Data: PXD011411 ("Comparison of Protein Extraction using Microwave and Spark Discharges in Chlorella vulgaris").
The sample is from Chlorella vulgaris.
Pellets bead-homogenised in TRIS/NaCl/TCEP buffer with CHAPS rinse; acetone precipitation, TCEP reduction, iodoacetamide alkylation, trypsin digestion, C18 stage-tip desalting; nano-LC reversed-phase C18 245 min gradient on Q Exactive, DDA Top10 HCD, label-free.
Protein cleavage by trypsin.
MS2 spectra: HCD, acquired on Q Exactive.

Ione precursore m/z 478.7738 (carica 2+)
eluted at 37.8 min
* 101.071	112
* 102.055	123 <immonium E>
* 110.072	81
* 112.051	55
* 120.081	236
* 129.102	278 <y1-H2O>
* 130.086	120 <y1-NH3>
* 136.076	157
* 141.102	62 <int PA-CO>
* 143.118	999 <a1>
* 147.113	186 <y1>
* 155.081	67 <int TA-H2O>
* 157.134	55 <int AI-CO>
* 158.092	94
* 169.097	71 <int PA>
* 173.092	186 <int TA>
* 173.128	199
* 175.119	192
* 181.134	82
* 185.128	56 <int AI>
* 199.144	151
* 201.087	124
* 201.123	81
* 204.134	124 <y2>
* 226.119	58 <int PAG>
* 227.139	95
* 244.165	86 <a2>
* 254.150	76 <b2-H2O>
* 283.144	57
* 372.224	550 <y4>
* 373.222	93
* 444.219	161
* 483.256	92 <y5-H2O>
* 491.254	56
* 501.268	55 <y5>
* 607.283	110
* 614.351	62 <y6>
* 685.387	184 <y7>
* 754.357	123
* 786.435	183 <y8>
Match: (cam)-ITAIEPAGK
Probability correct: 90%
PTMs: carbamidomethylation on the N-terminus; Formula: C42H73N11O14; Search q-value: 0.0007; Precursor neutral mass: 955.533 Da; Order not shown by the fragments: P6-A7